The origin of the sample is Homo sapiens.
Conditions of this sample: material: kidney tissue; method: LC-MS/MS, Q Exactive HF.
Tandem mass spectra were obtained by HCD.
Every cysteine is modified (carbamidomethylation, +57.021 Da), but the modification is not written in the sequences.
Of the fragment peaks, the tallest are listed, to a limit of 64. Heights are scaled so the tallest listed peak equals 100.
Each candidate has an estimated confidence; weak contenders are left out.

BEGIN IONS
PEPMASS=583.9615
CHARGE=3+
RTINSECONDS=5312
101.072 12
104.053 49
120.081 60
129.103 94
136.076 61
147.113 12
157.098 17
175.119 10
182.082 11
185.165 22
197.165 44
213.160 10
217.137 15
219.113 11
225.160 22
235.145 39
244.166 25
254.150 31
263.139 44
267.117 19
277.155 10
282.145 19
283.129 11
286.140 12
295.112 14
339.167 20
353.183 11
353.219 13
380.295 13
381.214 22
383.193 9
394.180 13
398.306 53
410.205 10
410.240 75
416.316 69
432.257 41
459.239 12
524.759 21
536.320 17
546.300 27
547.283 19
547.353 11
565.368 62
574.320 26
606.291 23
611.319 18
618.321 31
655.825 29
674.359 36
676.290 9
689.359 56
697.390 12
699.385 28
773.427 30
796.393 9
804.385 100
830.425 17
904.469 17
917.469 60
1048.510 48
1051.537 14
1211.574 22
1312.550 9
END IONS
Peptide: (ac)-VNAIVYMIDAADREK
How sure: 0.90
Mods: acetylation on the N-terminus | Chemical formula: C76H124N20O25S | Theoretical neutral mass: 1748.8767 Da | Intensity explained: 39% | Protein match: ADP-ribosylation factor-like protein 8B (ARL8B, Q9NVJ2) | Location: 89-103 | Organism: Homo sapiens | Order taken from the database: V1-I4, R13-E14
Peak labels: 104.053 = immonium M | 129.103 = y1-H2O | 136.076 = immonium Y | 147.113 = y1 | 394.180 = y7-NH3^2 | 432.257 = y3 | 459.239 = y8^2 | 524.759 = y9^2 | 547.283 = y4 | 606.291 = y10^2 | 618.321 = y5 | 655.825 = y11^2 | 689.359 = y6 | 796.393 = y14-NH3^2 | 804.385 = y7 | 917.469 = y8 | 1048.510 = y9 | 1211.574 = y10